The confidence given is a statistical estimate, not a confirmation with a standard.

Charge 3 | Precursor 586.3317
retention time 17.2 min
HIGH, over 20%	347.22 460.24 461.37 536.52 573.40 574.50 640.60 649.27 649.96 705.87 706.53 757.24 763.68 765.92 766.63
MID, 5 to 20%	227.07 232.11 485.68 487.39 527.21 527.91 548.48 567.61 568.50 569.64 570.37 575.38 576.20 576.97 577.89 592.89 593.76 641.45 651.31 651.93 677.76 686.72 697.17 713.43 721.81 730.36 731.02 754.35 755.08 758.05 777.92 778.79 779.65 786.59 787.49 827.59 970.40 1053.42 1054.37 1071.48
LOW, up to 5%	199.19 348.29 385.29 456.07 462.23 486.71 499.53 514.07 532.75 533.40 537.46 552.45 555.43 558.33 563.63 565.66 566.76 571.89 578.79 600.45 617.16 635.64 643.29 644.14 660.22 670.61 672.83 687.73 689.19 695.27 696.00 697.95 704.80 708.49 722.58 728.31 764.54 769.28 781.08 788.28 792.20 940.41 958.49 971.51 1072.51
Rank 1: LIASAEKEGATILLDGR
Certainty: almost certain
Elemental formula: C76H133N21O26
Precursor error: +0.1 ppm
Backbone bonds with an ion: 10 of 16
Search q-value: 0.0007
Observed mass: 1755.973 Da
Order not fixed by the main ion series: E6-K7, E8-T11, G16-R17
What each peak is: 460.24 is y(4), 573.40 is y(5), 649.27 is b(13)^2, 705.87 is b(14)^2, 347.22 is y(3), 574.50 is y(5) iso1, 765.92 is y(15)^2, 640.60 is b(13)-H2O^2, 763.68 is b(15)^2, 536.52 is b(11)^2, 461.37 is y(4) iso1, 686.72 is y(13)^2 or y(6), 697.17 is b(14)-H2O^2, 232.11 is y(2), 651.31 is y(12)^2, 730.36 is y(14)^2, 227.07 is b(2), 1071.48 is b(11), 713.43 is b(7), 199.19 is a(2), 1072.51 is b(11) iso1, 385.29 is b(4)

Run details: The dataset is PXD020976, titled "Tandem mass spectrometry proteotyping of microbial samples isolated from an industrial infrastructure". The protease here was trypsin. The mass spectrometer was LTQ Orbitrap. Fragments were measured at unit resolution, so match them within 0.5 m/z.